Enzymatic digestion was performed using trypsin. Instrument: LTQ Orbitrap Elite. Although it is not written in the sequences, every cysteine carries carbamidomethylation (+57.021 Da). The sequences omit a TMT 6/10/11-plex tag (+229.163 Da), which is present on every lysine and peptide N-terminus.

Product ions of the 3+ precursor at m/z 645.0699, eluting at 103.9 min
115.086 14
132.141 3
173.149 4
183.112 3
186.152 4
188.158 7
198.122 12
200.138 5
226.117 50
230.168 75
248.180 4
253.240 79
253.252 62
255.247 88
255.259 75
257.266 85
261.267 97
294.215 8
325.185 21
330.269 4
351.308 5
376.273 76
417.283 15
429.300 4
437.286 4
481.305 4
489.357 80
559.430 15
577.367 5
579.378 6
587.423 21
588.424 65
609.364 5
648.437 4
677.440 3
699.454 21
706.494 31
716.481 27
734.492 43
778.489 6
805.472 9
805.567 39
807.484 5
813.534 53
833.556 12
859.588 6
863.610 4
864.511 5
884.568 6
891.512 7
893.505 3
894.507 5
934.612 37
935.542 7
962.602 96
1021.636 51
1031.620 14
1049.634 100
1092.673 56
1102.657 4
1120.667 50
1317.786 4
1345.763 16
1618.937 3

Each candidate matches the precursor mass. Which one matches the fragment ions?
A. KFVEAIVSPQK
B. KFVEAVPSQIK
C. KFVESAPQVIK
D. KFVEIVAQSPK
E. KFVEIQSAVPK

Answer: C

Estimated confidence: confident
Marked peaks:
| m/z | ion |
|---|---|
| 198.122 | PQ-CO internal |
| 226.117 | PQ internal |
| 230.168 | intact tag |
| 294.215 | b1++ |
| 325.185 | PQV internal |
| 376.273 | y1 |
| 417.283 | b3++ |
| 489.357 | y2 |
| 559.430 | a1 |
| 587.423 | b1 |
| 588.424 | y3 |
| 609.364 | b7++ |
| 699.454 | y4-NH3 |
| 706.494 | a2 |
| 716.481 | y4 |
| 734.492 | b2 |
| 805.567 | a3 |
| 813.534 | y5 |
| 833.556 | b3 |
| 884.568 | y6 |
| 934.612 | a4 |
| 962.602 | b4 |
| 1021.636 | a5 |
| 1031.620 | b5-H2O |
| 1049.634 | b5 |
| 1092.673 | a6 |
| 1102.657 | b6-H2O |
| 1120.667 | b6 |